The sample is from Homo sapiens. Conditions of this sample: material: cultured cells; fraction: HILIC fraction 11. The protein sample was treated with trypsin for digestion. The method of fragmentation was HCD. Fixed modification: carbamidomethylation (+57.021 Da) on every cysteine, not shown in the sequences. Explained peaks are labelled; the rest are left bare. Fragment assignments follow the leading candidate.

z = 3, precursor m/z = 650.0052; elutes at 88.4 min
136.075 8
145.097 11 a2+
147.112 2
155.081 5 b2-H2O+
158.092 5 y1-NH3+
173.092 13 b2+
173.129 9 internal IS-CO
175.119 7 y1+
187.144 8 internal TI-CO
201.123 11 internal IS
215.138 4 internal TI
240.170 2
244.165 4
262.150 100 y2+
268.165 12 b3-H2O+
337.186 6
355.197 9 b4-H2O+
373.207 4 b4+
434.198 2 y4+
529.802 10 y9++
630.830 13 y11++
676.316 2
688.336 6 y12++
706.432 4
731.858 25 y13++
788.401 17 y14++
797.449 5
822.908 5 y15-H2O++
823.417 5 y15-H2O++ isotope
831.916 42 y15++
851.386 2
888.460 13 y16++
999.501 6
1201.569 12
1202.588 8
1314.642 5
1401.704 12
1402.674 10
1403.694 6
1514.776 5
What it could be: {"ATISLSDSDLLRLEGDSR": "99%"}
PTMs: none
Molecular formula: C80H138N24O32
Monoisotopic mass: 1946.9909 Da
Explained intensity: 77%
Cleavages seen: 10 of 17
Source protein: ATP-dependent RNA helicase DHX30 (DHX30, Q7L2E3)
Location: 1116-1133
Organism: Homo sapiens
Order not shown by the fragments: A1-T2, S8-D9, L10-E14, G15-D16